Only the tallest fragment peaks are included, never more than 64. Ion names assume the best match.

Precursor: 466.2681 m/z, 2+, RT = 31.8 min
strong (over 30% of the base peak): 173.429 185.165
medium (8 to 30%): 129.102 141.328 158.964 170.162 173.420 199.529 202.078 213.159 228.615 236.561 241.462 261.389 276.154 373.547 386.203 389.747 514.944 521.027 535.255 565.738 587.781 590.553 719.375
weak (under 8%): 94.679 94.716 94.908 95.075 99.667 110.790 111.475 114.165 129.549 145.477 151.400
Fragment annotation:
y2 276.154
y4 535.255
y6 719.375
b2 213.159
y1-H2O 129.102
y3-H2O 386.203
a2 185.165
ID: LVALMQEK [0.90]
Modified residues: none | Molecular formula: C41H74N10O12S | Calculated monoisotopic mass: 930.5208 Da | Precursor error: +0.9 ppm | Bonds covered: 3 of 7 | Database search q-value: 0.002 | Precursor neutral mass: 930.522 Da | Stretches of unproven order: L1-V2, A3-L4, M5-Q6, E7-K8

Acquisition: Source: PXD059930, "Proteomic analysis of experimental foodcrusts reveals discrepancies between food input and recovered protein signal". Proteins were digested with trypsin. The instrument in this experiment was Orbitrap Fusion; ions were fragmented by HCD.